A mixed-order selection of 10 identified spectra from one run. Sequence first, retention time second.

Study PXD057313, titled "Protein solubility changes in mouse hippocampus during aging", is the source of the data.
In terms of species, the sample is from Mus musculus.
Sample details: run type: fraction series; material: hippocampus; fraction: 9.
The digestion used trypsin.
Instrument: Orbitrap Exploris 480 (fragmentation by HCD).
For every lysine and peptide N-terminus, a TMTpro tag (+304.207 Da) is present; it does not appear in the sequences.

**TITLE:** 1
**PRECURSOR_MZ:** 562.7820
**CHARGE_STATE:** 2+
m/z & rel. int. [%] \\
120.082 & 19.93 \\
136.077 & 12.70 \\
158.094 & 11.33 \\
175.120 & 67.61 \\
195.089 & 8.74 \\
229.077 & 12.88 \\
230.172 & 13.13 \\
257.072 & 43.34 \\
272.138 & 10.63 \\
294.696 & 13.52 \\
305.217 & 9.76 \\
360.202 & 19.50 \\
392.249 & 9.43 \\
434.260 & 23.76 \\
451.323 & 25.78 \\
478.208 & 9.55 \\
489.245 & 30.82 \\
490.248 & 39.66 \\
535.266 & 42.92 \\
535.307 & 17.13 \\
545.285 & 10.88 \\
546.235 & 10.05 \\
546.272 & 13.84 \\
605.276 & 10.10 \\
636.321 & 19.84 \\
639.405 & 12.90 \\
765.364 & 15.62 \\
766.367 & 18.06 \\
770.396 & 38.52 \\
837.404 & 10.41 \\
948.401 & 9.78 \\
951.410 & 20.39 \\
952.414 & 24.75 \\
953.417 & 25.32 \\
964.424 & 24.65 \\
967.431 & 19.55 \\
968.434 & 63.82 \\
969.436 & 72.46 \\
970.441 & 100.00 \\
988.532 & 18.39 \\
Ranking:
1) SEDEANR, probability 0.95
Fragment annotation:
y1	175.120
y4	489.245
b3	636.321
y3	360.202
b4	765.364
y1-NH3	158.094
y2-NH3	272.138
cleaved tag	305.217
b1	392.249
tR = 10.5 min

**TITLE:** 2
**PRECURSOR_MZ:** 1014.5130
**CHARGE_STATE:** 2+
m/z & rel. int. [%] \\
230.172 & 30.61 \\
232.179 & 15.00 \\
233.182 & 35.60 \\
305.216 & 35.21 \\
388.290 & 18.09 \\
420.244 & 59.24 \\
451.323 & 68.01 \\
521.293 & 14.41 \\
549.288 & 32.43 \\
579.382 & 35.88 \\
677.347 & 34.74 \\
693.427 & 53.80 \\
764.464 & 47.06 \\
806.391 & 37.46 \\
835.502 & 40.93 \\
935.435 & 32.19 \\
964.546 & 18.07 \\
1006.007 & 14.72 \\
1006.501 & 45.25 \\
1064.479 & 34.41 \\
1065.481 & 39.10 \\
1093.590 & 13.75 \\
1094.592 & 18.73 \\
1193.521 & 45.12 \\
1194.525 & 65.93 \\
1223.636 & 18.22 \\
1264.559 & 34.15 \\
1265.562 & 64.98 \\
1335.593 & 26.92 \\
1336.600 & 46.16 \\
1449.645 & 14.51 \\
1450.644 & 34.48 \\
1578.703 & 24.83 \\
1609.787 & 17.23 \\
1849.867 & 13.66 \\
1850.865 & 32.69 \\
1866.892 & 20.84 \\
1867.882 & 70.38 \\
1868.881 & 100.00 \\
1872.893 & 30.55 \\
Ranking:
1) DEQEEEEAANQK, probability 0.99
Fragment annotation:
y1	451.323
b7 13C	1194.525
b1	420.244
y3	693.427
y4	764.464
b7	1193.521
y5	835.502
b6 13C	1065.481
b4	806.391
y2	579.382
cleaved tag	305.216
b3	677.347
b6	1064.479
b8	1264.559
b2	549.288
b5	935.435
b9	1335.593
y7 13C	1094.592
y6	964.546
p-NH3^2+	1006.007
b10	1449.645
a2	521.293
y7	1093.590
tR = 56.7 min

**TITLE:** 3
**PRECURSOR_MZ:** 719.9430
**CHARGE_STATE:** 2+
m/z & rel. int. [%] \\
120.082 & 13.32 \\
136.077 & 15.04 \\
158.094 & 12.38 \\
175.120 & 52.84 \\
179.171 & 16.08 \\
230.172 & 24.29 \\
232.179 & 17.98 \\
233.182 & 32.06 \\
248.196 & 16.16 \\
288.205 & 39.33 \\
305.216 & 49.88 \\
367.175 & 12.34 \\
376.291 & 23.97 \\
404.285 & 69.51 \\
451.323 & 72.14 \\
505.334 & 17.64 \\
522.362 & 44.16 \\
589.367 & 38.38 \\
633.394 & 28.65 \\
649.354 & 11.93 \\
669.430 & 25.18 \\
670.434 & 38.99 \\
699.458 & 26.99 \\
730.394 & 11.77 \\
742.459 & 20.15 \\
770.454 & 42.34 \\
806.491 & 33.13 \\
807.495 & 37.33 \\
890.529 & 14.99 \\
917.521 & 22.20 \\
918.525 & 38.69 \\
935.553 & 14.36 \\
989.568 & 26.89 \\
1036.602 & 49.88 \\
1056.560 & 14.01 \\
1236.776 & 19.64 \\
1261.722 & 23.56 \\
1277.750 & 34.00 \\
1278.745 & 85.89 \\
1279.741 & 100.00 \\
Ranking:
1) VTQHFAK, probability 0.99
Fragment annotation:
y1	451.323
b1	404.285
cleaved tag	305.216
y2	522.362
b4	770.454
y4	806.491
b3	633.394
y3	669.430
a1	376.291
b5	917.521
a4	742.459
b2	505.334
Imm-F	120.082
int(TQH)	367.175
tR = 58.2 min

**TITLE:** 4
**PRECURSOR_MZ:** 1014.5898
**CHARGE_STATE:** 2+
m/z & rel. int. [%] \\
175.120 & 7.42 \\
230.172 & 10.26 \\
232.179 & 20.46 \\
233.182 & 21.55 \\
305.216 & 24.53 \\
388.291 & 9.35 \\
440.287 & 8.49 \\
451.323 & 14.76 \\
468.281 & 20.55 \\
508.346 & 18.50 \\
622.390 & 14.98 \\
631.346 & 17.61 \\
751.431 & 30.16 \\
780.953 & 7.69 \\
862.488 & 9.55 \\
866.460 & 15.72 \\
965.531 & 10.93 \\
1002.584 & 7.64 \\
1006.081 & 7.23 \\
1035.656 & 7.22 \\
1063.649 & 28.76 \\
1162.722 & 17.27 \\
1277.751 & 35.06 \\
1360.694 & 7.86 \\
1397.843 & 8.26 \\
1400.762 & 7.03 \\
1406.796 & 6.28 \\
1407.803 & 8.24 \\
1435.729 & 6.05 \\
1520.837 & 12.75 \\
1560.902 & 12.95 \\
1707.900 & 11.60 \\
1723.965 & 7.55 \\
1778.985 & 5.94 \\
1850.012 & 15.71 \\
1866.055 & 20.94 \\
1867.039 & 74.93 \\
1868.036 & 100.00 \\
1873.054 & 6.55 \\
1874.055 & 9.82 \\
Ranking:
1) YYKVDENGK, probability 0.99
Fragment annotation:
b5	1277.751
y4	751.431
b3	1063.649
cleaved tag	305.216
b1	468.281
y2	508.346
b2	631.346
b4	1162.722
y5	866.460
y3	622.390
y1	451.323
y8	1560.902
b7	1520.837
y6	965.531
a1	440.287
y7	1397.843
b6 13C	1407.803
y8^2+	780.953
p-NH3^2+	1006.081
a3	1035.656
b6	1406.796
tR = 79.8 min

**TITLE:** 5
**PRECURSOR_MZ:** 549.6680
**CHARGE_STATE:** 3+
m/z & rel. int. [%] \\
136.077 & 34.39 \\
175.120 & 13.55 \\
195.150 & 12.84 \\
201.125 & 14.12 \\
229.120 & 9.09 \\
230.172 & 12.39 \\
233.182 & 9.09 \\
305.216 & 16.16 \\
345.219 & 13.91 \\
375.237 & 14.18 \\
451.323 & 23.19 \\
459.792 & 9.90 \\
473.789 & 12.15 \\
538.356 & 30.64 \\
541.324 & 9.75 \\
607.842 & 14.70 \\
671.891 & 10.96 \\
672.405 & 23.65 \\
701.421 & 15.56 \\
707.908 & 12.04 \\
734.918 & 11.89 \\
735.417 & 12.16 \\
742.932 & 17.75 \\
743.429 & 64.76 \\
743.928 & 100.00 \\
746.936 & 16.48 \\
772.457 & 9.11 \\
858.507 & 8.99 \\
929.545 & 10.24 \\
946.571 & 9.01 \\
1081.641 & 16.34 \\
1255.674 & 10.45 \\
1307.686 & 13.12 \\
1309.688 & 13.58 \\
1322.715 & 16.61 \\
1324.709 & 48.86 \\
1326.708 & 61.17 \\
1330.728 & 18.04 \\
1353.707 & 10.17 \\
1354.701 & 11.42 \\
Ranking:
1) LRDVSAYSK, probability 0.99
Fragment annotation:
Imm-Y	136.077
y2	538.356
b3-NH3	672.405
y1	451.323
cleaved tag	305.216
y3	701.421
b3^2+	345.219
b6^2+	473.789
b6-NH3	929.545
y4	772.457
b6	946.571
b5-NH3	858.507
tR = 79.6 min

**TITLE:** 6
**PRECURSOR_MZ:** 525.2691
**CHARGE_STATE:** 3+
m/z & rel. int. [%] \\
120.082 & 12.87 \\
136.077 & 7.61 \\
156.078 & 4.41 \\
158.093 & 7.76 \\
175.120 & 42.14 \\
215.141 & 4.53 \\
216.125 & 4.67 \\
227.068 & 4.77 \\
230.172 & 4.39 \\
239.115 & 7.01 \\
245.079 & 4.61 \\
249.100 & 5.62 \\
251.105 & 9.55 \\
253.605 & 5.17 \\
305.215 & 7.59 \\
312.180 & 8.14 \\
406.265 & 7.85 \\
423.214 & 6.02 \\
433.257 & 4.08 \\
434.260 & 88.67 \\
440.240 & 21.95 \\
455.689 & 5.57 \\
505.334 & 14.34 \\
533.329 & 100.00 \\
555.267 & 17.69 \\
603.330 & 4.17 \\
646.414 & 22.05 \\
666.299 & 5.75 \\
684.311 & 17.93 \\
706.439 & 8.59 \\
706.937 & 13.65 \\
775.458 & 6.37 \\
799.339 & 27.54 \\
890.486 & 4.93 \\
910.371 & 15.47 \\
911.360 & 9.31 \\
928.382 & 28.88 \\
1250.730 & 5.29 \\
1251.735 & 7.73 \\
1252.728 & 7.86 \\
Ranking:
1) EVIEDEDQHR, probability 0.99
Fragment annotation:
b2	533.329
b1	434.260
y1	175.120
y7	928.382
y6	799.339
b3	646.414
y3	440.240
y5	684.311
y4	555.267
y7-H2O	910.371
a2	505.334
y7-NH3	911.360
y2	312.180
a1	406.265
y1-NH3	158.093
cleaved tag	305.215
b4	775.458
y3-NH3	423.214
y5-H2O	666.299
y7-H2O^2+	455.689
b5	890.486
int(ED-H2O)	227.068
int(ED)	245.079
tR = 28.5 min

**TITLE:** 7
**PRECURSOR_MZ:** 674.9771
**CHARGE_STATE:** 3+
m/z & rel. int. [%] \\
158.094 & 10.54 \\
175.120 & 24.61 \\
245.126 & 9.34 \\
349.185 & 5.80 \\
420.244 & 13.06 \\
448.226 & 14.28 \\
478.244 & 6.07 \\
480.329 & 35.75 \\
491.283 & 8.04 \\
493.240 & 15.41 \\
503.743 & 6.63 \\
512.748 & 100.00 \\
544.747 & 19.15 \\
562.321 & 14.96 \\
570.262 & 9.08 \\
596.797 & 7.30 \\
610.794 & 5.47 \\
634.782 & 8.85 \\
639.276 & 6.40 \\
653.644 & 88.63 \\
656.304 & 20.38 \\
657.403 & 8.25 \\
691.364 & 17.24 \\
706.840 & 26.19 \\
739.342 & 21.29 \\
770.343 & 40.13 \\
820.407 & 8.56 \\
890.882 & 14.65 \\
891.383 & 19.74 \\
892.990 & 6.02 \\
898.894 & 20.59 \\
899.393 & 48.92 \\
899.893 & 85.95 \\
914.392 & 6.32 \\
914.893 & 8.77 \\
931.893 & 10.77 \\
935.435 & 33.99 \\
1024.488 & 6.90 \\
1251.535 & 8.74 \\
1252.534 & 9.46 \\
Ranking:
1) DAAEEDERM(ox)YGSSSR, probability 0.99
Fragment annotation:
y9-CH4SO^2+	512.748
p-CH4SO^3+	653.644
b6	935.435
y1	175.120
y7-CH4SO	739.342
y6	656.304
y9^2+	544.747
b4	691.364
y5	493.240
b3	562.321
b1	420.244
y1-NH3	158.094
y2-NH3	245.126
b5	820.407
b2	491.283
y9-CH4SO	1024.488
y6-NH3	639.276
y3	349.185
b8^2+	610.794
tR = 26.3 min

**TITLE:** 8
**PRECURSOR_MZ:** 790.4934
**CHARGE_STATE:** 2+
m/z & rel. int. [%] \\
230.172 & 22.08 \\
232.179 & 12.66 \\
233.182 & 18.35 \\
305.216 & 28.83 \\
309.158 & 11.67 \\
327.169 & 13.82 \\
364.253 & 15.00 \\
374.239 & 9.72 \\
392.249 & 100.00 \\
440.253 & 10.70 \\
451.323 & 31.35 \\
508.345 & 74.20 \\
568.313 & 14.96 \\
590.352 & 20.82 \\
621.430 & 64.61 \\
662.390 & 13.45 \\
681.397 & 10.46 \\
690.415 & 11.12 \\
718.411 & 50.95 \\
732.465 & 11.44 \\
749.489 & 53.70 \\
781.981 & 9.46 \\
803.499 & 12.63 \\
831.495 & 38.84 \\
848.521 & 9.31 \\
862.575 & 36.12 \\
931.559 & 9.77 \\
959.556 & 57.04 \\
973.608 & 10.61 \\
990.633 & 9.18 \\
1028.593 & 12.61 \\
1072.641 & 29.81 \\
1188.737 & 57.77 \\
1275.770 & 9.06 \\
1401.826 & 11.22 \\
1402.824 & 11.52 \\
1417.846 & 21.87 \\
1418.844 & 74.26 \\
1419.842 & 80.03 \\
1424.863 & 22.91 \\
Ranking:
1) SPTQLQLGK, probability 0.99
Fragment annotation:
b1	392.249
y2	508.345
y3	621.430
y8	1188.737
b6	959.556
y4	749.489
b4	718.411
b5	831.495
y5	862.575
y1	451.323
b7	1072.641
cleaved tag	305.216
b3	590.352
a1	364.253
int(PTQLQ)	568.313
int(PTQ)	327.169
a5	803.499
int(PTQ-H2O)	309.158
y4-NH3	732.465
a4	690.415
int(PTQL)	440.253
y6-NH3	973.608
int(PTQLQL)	681.397
a6	931.559
p-NH3^2+	781.981
y6	990.633
tR = 88.5 min

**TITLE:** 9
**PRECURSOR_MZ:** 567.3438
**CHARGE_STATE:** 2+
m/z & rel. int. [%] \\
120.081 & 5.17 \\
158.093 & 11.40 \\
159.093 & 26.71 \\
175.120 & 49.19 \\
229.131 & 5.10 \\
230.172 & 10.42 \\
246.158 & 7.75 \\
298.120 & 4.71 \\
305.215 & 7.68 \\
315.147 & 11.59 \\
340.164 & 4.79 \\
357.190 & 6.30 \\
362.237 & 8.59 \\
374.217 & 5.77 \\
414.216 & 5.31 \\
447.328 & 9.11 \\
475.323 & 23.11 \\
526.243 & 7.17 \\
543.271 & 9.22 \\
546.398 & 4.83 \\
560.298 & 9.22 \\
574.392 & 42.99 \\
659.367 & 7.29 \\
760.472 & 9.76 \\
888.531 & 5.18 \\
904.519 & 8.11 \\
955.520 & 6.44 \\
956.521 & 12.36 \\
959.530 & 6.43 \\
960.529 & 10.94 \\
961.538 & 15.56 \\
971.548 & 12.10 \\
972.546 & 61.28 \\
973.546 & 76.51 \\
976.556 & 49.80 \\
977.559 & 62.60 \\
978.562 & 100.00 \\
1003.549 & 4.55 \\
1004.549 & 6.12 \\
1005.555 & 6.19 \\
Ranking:
1) GIVWQAR, probability 0.99
Fragment annotation:
y1	175.120
b3	574.392
Imm-W	159.093
b2	475.323
y1-NH3	158.093
b4	760.472
y4-NH3	543.271
y4	560.298
a2	447.328
b1	362.237
y2	246.158
cleaved tag	305.215
y5	659.367
y3-NH3	357.190
y3	374.217
int(VWQ)	414.216
b5	888.531
y2-NH3	229.131
a3	546.398
tR = 80.6 min

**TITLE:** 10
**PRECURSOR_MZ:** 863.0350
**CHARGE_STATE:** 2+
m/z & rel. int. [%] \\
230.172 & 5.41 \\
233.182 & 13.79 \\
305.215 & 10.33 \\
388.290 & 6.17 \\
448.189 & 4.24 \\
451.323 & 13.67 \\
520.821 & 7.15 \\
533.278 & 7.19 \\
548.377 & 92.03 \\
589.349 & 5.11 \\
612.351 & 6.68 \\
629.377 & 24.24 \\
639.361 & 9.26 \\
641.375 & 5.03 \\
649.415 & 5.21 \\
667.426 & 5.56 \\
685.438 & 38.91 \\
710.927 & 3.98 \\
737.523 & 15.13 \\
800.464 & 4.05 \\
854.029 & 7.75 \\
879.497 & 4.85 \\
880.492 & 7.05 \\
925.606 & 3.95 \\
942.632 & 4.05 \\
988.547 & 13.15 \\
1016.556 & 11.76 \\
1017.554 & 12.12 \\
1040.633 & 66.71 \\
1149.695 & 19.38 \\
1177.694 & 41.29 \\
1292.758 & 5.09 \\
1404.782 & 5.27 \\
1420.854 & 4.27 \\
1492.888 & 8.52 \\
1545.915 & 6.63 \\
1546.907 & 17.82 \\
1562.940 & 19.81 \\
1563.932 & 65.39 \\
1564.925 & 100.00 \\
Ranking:
1) KSTDHPK, probability 0.98
Fragment annotation:
y2	548.377
b4	1040.633
b5	1177.694
y3	685.438
a5	1149.695
b1	737.523
y1	451.323
y6	988.547
cleaved tag	305.215
p-H2O^2+	854.029
b4^2+	520.821
y3-H2O	667.426
b5^2+	589.349
y4	800.464
b3	925.606
tR = 18.3 min